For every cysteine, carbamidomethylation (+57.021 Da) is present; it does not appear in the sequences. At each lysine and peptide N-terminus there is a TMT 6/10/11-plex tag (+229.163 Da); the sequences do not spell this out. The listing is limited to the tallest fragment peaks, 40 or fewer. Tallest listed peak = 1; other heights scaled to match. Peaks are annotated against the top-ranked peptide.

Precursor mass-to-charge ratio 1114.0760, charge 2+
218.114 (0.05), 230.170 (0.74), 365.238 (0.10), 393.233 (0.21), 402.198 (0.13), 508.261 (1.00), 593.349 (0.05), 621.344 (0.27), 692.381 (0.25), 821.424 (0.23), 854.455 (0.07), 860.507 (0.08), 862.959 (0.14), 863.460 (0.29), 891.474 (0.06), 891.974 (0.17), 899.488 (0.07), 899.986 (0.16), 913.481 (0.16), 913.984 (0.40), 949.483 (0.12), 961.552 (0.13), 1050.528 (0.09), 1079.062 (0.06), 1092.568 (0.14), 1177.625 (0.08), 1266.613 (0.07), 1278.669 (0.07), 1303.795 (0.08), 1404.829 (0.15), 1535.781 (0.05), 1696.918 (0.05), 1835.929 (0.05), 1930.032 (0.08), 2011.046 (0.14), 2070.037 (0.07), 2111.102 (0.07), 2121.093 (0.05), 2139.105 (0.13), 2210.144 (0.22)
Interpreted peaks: 218.114: y2, 230.170: tag ion, 365.238: a1, 393.233: b1, 402.198: y4, 508.261: b2, 593.349: a3, 621.344: b3, 692.381: b4, 821.424: b5, 860.507: y6, 862.959: b11²⁺, 863.460: b11²⁺ 13C, 913.481: b12²⁺, 949.483: b6, 961.552: y7, 1050.528: b7, 1177.625: y9, 1266.613: b9, 1278.669: y10, 1535.781: y12, 2121.093: b15-NH3
Putative peptide: YDIAEQTSETKTPSQA
Estimated confidence: near certain, 99%
PTMs: only the fixed ones; Elemental formula: C90[13C]8H157N21[15N]2O35; Error: -2.1 ppm; Taxon: Staphylococcus aureus; Order not fixed by the main ion series: S8-E9, P13-S14, Q15-A16

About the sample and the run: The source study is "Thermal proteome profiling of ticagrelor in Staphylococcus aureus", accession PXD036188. The sample under study is from Staphylococcus aureus. Digestion protease: trypsin. Mass spectrometer: Q Exactive.